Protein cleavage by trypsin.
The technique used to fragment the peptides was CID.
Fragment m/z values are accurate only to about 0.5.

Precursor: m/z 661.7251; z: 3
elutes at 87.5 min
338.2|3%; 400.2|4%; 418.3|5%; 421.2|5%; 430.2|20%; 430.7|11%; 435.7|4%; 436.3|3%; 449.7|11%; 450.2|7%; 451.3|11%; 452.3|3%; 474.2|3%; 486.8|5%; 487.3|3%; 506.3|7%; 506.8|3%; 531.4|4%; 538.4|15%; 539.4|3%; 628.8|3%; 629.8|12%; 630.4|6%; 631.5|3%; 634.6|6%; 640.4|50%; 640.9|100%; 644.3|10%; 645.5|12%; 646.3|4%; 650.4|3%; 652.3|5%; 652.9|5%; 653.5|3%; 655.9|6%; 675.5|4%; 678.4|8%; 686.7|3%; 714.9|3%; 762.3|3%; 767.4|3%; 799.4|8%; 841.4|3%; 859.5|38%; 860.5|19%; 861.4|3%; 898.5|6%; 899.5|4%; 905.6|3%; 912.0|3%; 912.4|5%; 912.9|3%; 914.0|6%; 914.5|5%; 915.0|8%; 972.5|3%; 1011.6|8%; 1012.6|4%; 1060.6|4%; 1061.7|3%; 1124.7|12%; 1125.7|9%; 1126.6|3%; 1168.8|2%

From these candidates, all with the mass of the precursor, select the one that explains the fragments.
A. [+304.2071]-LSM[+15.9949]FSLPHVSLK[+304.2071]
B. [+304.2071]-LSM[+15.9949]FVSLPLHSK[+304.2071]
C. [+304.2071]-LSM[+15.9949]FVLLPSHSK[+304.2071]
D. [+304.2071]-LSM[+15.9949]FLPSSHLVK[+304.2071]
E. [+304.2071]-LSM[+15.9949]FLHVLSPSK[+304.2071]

Option: C; peptide: [+304.2071]-LSM[+15.9949]FVLLPSHSK[+304.2071]. How many b and y ions match? 5 for A, 9 for B, 16 for C, 6 for D and 8 for E.

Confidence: 0.99
Ions assigned: 451.3 -> y1; 538.4 -> y2; 675.5 -> y3; 762.3 -> y4; 859.5 -> y5; 430.2 -> y5²⁺; 972.5 -> y6; 486.8 -> y6²⁺; 418.3 -> b1; 652.3 -> b3; 799.4 -> b4; 898.5 -> b5; 449.7 -> b5²⁺; 1011.6 -> b6; 506.3 -> b6²⁺; 1124.7 -> b7; 841.4 -> y5-H2O; 452.3 -> y1 iso1; 539.4 -> y2 iso1; 860.5 -> y5 iso1; 899.5 -> b5 iso1; 1012.6 -> b6 iso1; 1125.7 -> b7 iso1